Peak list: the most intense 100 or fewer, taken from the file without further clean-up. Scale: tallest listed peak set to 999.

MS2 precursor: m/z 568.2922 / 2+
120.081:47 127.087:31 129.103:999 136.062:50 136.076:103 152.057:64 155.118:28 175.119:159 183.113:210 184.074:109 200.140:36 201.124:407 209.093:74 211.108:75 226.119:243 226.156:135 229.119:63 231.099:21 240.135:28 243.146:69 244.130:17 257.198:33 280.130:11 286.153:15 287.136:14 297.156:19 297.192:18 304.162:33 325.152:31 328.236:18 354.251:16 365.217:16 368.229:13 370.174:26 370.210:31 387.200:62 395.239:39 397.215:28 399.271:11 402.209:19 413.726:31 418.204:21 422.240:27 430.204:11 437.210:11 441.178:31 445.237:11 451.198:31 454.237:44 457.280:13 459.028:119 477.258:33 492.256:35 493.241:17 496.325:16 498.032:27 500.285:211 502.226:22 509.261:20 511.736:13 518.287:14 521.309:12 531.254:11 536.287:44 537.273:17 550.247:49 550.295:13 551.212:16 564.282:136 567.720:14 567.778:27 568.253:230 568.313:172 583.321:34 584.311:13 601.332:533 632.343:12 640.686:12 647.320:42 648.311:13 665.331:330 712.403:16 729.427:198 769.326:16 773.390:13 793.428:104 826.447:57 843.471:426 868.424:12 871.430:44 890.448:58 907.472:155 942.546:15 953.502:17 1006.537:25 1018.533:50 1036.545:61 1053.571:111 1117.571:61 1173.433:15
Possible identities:
1) EVNKTLM(+15.99)ER | firm
Mods: oxidation on M7 | Molecular formula: C46H82N14O17S | Theoretical neutral mass: 1134.5703 Da | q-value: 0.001 | From protein: T-complex protein 11-like protein 2 (TCP11L2, Q8N4U5) | Taxon: Homo sapiens | Order taken from the database: none
Peak assignments: 175.119: y1, 201.124: a2, 211.108: b2-18, 229.119: b2, 286.153: y2-18, 287.136: y2-17, 304.162: y2, 325.152: b3-18, 365.217: y6-64^2, 387.200: y3-64, 397.215: y6^2, 422.240: y7-64^2, 445.237: y7-18^2, 451.198: y3, 454.237: y7^2, 457.280: internal-NKTL, 500.285: y4-64, 564.282: y4, 601.332: y5-64, 647.320: y5-18, 665.331: y5, 729.427: y6-64, 793.428: y6, 843.471: y7-64, 890.448: y7-17, 907.472: y7, 1006.537: y8

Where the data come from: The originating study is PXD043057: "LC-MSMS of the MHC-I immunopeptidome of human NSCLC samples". organism=Homo sapiens. Sample conditions: material: lung tumor tissue; clinical group: non-small cell lung carcinoma; extract: MHC class I immunoprecipitation (W6/32), eluted peptides. The spectra come from peptides that were not subjected to protease digestion. Measured on orbitrap.